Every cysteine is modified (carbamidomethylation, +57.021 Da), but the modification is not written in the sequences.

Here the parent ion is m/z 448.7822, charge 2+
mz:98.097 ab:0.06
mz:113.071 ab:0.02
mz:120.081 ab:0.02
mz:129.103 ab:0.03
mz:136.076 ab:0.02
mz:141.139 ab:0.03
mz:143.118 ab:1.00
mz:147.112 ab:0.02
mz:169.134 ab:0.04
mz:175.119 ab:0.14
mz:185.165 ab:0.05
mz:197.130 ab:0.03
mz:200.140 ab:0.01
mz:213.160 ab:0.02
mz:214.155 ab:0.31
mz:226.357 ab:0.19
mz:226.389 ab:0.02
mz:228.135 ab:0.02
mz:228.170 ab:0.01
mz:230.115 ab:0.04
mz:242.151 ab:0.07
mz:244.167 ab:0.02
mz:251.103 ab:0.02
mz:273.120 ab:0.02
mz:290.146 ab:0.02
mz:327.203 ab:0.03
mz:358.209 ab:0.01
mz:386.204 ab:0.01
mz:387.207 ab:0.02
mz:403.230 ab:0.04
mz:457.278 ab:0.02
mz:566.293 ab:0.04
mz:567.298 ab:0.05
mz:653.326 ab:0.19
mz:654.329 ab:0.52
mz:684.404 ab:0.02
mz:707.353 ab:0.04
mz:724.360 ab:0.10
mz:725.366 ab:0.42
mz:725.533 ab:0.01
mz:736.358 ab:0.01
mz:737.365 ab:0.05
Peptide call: VLNIVKPN
Confidence: moderate
Neutral mass: 895.550 Da
Matched peaks: 185.165 is a2 | 213.160 is b2 | 230.115 is y2 | 327.203 is b3 | 358.209 is y3 | 457.278 is y4 | 684.404 is y6

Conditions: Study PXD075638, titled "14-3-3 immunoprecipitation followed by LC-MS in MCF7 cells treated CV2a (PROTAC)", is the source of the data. The sample was obtained from Homo sapiens. Sample conditions: strain: MCF7; material: cells; extract: pan-14-3-3 immunoprecipitation. The protease here was trypsin. The spectra come from Orbitrap Exploris 480, and fragmentation was by HCD.